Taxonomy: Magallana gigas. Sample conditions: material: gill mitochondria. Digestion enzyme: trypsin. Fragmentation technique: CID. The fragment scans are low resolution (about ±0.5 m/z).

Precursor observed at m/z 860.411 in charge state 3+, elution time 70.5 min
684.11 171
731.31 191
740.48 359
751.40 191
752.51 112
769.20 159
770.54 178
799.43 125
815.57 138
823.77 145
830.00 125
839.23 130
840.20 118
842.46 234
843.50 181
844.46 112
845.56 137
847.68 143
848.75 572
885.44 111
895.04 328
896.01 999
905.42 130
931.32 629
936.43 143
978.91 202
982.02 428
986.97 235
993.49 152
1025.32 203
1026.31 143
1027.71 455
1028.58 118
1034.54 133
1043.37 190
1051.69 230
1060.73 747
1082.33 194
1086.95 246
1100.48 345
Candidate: SGTDVFTERPLYIGGTDFTMSER
Match confidence: very likely, 90%
Also possible: none
Modifications: none
Elemental formula: C112H171N29O39S
Calculated monoisotopic mass: 2578.2010 Da
Matched intensity: 30%
Bond coverage: 9 of 22
Residues the ladder does not order: S1-V5, E8-R9, P10-Y12, G15-T16, F18-R23
Peak annotations:
| m/z | ion |
|---|---|
| 684.11 | b12++ |
| 740.48 | b13++ or y19+++ |
| 769.20 | b14++ |
| 770.54 | y6+ |
| 885.44 | y7+ |
| 905.42 | b17++ |
| 936.43 | y16++ |
| 986.97 | y17++ |
| 993.49 | b9+ |
| 1043.37 | y9+ |
| 1060.73 | y18++ |
| 1100.48 | y10+ |